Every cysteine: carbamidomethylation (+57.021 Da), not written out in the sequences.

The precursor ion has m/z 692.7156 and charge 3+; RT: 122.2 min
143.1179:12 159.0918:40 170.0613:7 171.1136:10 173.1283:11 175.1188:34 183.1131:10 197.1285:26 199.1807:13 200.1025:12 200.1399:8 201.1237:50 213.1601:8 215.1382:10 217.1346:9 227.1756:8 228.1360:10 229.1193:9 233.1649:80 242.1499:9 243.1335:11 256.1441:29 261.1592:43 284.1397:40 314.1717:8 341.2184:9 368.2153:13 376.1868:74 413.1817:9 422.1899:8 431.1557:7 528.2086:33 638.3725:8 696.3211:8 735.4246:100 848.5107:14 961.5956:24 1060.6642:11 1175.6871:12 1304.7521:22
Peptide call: FLDLPWEDVLLPHVLNR
Reliability: almost certain, 99%
Not ruled out: n/a
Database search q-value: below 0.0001
From protein: F-box/LRR-repeat protein 15 (FBXL15, Q9H469)
Protein positions: 19-35
Taxon: Homo sapiens
Precursor neutral mass: 2075.125 Da
Stretches of unproven order: F1-L2, L4-E7, H13-N16
Ions assigned: 159.0918 [imm W], 175.1188 [y1], 199.1807 [int LL-CO], 200.1399 [int LN-CO], 201.1237 [int LD-CO], 213.1601 [int VL], 227.1756 [int LL], 228.1360 [int LN], 229.1193 [int LD], 233.1649 [a2], 256.1441 [int PW-CO], 261.1592 [b2], 284.1397 [int PW], 368.2153 [y6²⁺], 376.1868 [b3], 413.1817 [int PWE], 431.1557 [int WED], 528.2086 [int PWED], 638.3725 [y5], 735.4246 [y6], 848.5107 [y7], 961.5956 [y8], 1060.6642 [y9], 1175.6871 [y10]

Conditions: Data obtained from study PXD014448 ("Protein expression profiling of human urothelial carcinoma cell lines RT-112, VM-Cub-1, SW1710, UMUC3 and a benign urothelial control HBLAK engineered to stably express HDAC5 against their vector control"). In terms of species, the sample is from Homo sapiens. Sample conditions: strain: RT-112; material: cultured cells; genotype: empty vector control; health: urothelial carcinoma; medium: DMEM GlutaMAX with 10% fetal calf serum. Proteins were proteolysed with trypsin. Instrument: Q Exactive; fragmentation: HCD.